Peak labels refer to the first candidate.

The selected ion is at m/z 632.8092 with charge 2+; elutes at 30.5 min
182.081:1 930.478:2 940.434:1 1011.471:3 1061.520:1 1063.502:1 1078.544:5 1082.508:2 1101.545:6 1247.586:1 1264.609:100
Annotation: 182.081 is y1, 930.478 is y7-NH3, 1061.520 is y8-NH3, 1078.544 is y8, 1264.609 is precursor
Call: GEMPRNLREY, low, 60%

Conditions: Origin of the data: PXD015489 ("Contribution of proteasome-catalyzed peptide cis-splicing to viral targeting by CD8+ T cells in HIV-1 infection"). The sample material stems from Homo sapiens. Cells lysed, HLA-I complexes immunoprecipitated with W6/32, peptides acid-eluted, RP-HPLC fractionated (odd/even pools without beta2-microglobulin), label-free LC-MS/MS on Orbitrap Fusion Lumos with de novo sequencing. Sample details: strain: C8166; material: T cell line cells; treatment: HIV-1 IIIB infection; extract: HLA class I-bound peptides (W6/32 immunoprecipitation). The samples were not digested with a protease. The instrument used was Orbitrap Fusion Lumos.